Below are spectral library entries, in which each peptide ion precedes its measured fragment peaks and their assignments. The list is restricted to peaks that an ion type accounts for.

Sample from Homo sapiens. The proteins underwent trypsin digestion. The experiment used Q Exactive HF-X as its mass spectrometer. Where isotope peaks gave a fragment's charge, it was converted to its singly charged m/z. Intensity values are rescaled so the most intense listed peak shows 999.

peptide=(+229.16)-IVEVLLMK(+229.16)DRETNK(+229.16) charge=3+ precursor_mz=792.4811
102.055  25 "imm E"
104.053  13 "imm M"
112.087  13 "imm R-NH3"
230.171  619 "intact tag"
315.260  88 "a1"
343.255  136 "b1"
376.277  126 "y1"
442.324  43 "b2"
571.366  63 "b3"
591.368  20 "y3"
670.436  24 "b4"
702.399  49 "y4-H2O"
783.519  28 "b5"
786.815  20 "prec-NH3(3+)"
876.513  71 "y5"
896.608  14 "b6"
1592.927  15 "y9"
1706.009  27 "y10"
1805.079  36 "y11"
1934.121  51 "y12"
2016.164  44 "y13-NH3"
2033.190  114 "y13"
2375.438  999 "prec"
Probability correct: 99%

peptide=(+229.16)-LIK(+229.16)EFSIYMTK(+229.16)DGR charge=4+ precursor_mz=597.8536
102.055  20 "imm E"
104.053  24 "imm M"
112.087  36 "imm R-NH3"
120.081  93 "imm F"
136.076  148 "imm Y"
157.109  16 "y1-H2O"
158.093  52 "y1-NH3"
175.120  98 "y1"
215.115  53 "y2-NH3"
230.171  418 "intact tag"
232.141  787 "y2"
315.260  72 "a1"
343.255  155 "b1"
347.169  19 "y3"
428.345  17 "a2"
456.340  77 "b2"
473.294  18 "internal K(+229.16)D"
487.310  15 "internal K(+229.16)E"
574.341  21 "internal TK(+229.16)D"
600.395  19 "internal IK(+229.16)E"
705.382  28 "internal MTK(+229.16)D"
718.436  51 "b8-NH3(2+)"
788.453  31 "y5-NH3"
805.476  23 "y5"
813.598  58 "b3"
914.647  70 "a4"
919.491  29 "y6-NH3"
936.516  61 "y6"
942.642  187 "b4"
1061.715  61 "a5"
1082.553  23 "y7-NH3"
1089.710  129 "b5"
1099.579  81 "y7"
1148.748  68 "a6"
1158.732  69 "b6-H2O"
1176.744  375 "b6"
1212.663  14 "y8"
1261.833  90 "a7"
1271.818  31 "b7-H2O"
1289.827  162 "b7"
1299.696  41 "y9"
1424.895  27 "a8"
1446.765  52 "y10"
1452.892  112 "b8"
1575.803  21 "y11"
1583.933  27 "b9"
1933.067  41 "y12"
2157.267  294 "b12"
2388.400  999 "prec"
Probability correct: 99%

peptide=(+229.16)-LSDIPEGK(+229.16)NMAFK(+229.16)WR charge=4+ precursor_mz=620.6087
102.055  72 "imm E"
112.087  62 "imm R-NH3"
120.081  162 "imm F"
158.093  59 "y1-NH3"
159.092  171 "imm W"
175.119  518 "y1"
230.171  873 "intact tag"
315.260  84 "a1"
343.255  102 "b1"
430.287  49 "b2"
545.315  702 "b3"
641.383  49 "b8-NH3(2+)"
658.398  161 "b4"
701.431  34 "y3-NH3"
884.494  37 "b6"
1412.814  90 "b9"
1595.926  168 "y9"
1761.974  32 "b12"
1804.998  74 "y11-NH3"
1822.024  505 "y11"
2479.404  999 "prec"
Probability correct: 99%

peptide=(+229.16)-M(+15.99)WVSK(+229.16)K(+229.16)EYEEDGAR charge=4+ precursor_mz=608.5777
102.055  37 "imm E"
112.087  89 "imm R-NH3"
136.076  54 "imm Y"
158.093  197 "y1-NH3"
159.092  126 "imm W"
175.119  581 "y1"
230.171  747 "intact tag"
286.152  62 "y3-NH3"
303.178  999 "y3"
418.206  120 "y4"
499.287  50 "b2-CH4SO"
547.248  79 "y5"
839.355  66 "y7"
1528.950  73 "b7-CH4SO"
1682.917  134 "y10"
1692.010  68 "b8-CH4SO"
1752.928  41 "y11-NH3"
1769.949  41 "y11"
1821.057  121 "b9-CH4SO"
1869.019  59 "y12"
1950.098  129 "b10-CH4SO"
2038.071  86 "y13-NH3"
2055.098  166 "y13"
2065.127  703 "b11-CH4SO"
2122.150  296 "b12-CH4SO"
Probability correct: 99%

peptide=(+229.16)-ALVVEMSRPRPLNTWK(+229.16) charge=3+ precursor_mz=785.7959
102.055  18 "imm E"
104.053  10 "imm M"
159.092  10 "imm W"
230.171  320 "intact tag"
273.213  63 "a1"
301.208  145 "b1"
376.277  77 "y1"
386.298  20 "a2"
414.292  117 "b2"
485.366  14 "a3"
513.361  87 "b3"
562.357  27 "y2"
612.430  45 "b4"
663.405  13 "y3"
741.474  50 "b5"
777.448  16 "y4"
959.545  12 "b7"
987.585  61 "y6"
1115.647  22 "b8"
1223.713  14 "y8-NH3"
1240.740  74 "y8"
1368.802  19 "b10"
1597.888  25 "y11-NH3"
1614.914  51 "y11"
1726.933  13 "y12-NH3"
1825.998  31 "y13-NH3"
1843.020  38 "y13"
1942.095  34 "y14"
2038.153  29 "y15-NH3"
2355.381  999 "prec"
Probability correct: 99%

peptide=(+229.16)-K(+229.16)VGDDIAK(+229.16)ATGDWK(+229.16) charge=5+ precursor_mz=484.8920
159.092  236 "imm W"
230.171  358 "intact tag"
274.104  14 "internal TGD"
359.250  11 "y1-NH3"
376.277  430 "y1"
429.303  67 "internal AK(+229.16)"
500.343  19 "internal AK(+229.16)A"
545.330  114 "y2-NH3"
559.435  25 "a1"
562.356  174 "y2"
563.017  11 "b10(3+)"
587.430  32 "b1"
658.503  26 "a2"
677.383  21 "y3"
716.395  15 "y4-H2O"
734.406  45 "y4"
743.519  18 "b3"
773.438  19 "y10-NH3(2+)"
835.453  14 "y5"
858.547  193 "b4"
973.574  999 "b5"
1086.657  129 "b6"
1157.696  63 "b7"
1245.740  13 "y7-H2O"
1263.749  39 "y7"
1334.784  27 "y8"
1486.959  163 "a8"
1514.954  333 "b8"
1557.996  87 "a9"
1585.990  76 "b9"
1744.061  24 "b11"
1841.076  20 "b12-H2O"
1859.088  134 "b12"
Probability correct: 99%